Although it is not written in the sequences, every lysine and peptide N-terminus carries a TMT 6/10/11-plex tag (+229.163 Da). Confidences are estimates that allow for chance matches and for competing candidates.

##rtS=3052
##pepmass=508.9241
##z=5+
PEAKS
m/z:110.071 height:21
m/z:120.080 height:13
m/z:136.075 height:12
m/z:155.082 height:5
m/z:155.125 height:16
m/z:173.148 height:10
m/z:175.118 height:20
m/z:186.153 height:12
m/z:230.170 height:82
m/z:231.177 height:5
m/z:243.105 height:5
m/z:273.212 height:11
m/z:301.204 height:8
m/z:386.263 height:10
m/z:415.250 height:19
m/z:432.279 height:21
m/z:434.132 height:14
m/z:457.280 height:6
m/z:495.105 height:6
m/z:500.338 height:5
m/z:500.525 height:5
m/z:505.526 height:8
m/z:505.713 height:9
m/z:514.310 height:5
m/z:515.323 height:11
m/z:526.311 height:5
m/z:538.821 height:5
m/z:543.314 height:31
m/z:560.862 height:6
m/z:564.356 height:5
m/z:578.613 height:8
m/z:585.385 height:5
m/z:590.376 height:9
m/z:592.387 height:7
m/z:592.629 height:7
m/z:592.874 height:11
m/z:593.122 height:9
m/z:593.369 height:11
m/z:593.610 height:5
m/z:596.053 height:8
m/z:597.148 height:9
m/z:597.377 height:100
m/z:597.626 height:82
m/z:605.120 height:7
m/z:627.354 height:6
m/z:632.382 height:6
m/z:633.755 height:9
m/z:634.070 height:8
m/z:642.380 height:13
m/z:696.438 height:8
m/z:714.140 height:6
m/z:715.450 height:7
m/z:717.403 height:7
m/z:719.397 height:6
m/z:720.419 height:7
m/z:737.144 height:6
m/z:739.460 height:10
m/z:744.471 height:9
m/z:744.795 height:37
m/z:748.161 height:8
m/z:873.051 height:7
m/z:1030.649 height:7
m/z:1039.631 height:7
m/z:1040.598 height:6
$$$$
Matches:
#1 ANQVLKFTKGKSFR: 0.99
Formula: C106[13C]16H202N26[15N]4O27
Monoisotopic mass: 2539.5774 Da
Precursor error: +2.6 ppm
Bond coverage: 7 of 13
Observed mass: 2539.584 Da
Stretches of unproven order: K6-G10, K11-F13
Fragment annotation: Imm-F = 120.08, y(1) = 175.12, intact tag = 230.17, a(1) = 273.21, b(1) = 301.20, b(2) = 415.25, parent-NH3^5 = 505.53, a(3) = 515.32, b(3) = 543.31, b(10)+++ = 592.39, y(9)+++ = 596.05, y(10)+++ = 633.76, b(4) = 642.38

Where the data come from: Species listed for the study: Homo sapiens and Rattus norvegicus. Enzyme: Arg-C. Peptides were fragmented with HCD and the spectra were recorded on Orbitrap Fusion Lumos.